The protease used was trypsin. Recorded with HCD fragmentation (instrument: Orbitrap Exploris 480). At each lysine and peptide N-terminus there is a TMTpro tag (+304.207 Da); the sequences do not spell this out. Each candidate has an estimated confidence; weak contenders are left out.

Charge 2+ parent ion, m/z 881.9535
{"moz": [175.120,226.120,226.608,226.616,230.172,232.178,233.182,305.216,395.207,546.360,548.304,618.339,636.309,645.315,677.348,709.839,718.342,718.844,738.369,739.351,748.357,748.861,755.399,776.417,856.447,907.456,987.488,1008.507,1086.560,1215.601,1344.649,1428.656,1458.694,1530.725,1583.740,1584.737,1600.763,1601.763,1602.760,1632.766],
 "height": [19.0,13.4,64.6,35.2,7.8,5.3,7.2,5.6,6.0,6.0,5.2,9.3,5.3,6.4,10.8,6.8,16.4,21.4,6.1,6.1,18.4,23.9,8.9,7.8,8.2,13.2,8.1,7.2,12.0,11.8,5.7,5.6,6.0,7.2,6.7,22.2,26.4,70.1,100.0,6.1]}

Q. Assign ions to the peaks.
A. y1 +R at 175.120 | y5 at 618.339 | y6 +H at 755.399 | y7 +T at 856.447 | y8 +M at 987.488 | y9 +V at 1086.560 | y10 +E at 1215.601 | y11 +E at 1344.649 | b2 +NE at 548.304 | b3 +E at 677.348 | b4 +V at 776.417 | b5 +M at 907.456 | b6 +T at 1008.507 | b9(2+) +HSG at 645.315 | y6-NH3 at 738.369 | b9-H2O(2+) at 636.309 | int HSGL at 395.207 | tag ion at 305.216

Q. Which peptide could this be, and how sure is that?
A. NEEVMTHSGLWR
ID confidence: 99%
Competing matches: none close

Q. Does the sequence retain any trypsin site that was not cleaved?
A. None present.

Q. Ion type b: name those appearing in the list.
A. b2, b3, b4, b5, b6 and b9.

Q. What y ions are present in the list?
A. y1, y5, y6, y7, y8, y9, y10 and y11.

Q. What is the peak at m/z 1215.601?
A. Ion y10 is the peak at m/z 1215.601: the last 10 residues (EVMTHSGLWR), charge 1+.